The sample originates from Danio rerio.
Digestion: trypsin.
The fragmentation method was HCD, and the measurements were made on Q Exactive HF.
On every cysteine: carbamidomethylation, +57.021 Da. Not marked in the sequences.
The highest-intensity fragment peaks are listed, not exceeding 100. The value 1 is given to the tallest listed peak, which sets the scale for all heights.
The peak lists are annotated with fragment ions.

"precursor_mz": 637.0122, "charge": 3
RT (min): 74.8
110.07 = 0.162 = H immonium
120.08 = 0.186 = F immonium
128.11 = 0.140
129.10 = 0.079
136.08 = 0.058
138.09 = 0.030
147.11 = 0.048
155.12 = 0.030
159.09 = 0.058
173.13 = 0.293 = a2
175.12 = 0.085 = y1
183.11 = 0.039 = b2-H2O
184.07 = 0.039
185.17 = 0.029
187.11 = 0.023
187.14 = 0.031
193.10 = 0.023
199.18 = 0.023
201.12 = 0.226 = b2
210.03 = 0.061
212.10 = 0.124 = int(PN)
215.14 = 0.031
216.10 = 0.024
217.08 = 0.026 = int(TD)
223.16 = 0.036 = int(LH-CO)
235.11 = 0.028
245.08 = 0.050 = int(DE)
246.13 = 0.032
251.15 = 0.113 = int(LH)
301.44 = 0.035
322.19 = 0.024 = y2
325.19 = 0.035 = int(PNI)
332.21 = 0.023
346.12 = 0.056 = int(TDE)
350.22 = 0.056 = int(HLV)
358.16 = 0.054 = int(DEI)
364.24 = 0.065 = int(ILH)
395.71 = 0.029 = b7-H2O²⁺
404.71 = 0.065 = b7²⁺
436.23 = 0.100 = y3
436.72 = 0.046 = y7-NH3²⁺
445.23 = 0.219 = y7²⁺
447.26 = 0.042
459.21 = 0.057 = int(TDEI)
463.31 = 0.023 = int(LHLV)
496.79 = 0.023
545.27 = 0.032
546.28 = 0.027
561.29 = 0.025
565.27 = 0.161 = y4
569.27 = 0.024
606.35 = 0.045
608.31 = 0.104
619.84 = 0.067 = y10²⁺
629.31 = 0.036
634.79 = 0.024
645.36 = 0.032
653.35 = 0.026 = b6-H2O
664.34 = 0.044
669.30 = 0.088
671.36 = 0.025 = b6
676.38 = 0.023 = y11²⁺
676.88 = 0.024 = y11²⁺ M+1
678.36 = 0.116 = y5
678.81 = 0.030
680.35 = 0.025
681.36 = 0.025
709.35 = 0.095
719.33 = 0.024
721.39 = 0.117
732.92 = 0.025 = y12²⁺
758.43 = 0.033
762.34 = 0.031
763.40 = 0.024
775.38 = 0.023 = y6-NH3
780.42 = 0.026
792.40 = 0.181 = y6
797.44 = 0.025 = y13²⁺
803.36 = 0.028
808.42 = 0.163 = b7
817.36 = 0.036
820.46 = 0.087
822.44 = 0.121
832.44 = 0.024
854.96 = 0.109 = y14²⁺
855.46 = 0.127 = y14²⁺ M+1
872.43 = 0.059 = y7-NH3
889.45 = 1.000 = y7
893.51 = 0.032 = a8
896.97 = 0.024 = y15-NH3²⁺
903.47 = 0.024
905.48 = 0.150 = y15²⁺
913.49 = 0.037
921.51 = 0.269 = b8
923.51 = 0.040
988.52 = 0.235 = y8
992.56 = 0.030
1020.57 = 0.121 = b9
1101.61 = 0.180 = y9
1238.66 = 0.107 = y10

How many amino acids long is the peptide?
16 amino acid residues.

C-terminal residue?
Arginine (R).

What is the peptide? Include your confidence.
VTDEILHLVPNIENFR
Confidence: almost certain

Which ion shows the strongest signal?
The peak at m/z 889.45 comes from y7, that is, the last 7 residues (PNIENFR), charge 1+.

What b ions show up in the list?
b2, b6, b7, b8 and b9.

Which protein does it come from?
polynucleotide adenylyltransferase (papola, A0A8M2B770), residues 205 to 220.

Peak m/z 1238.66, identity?
For m/z 1238.66, the assignment is y10: the last 10 residues (HLVPNIENFR), charge 1+.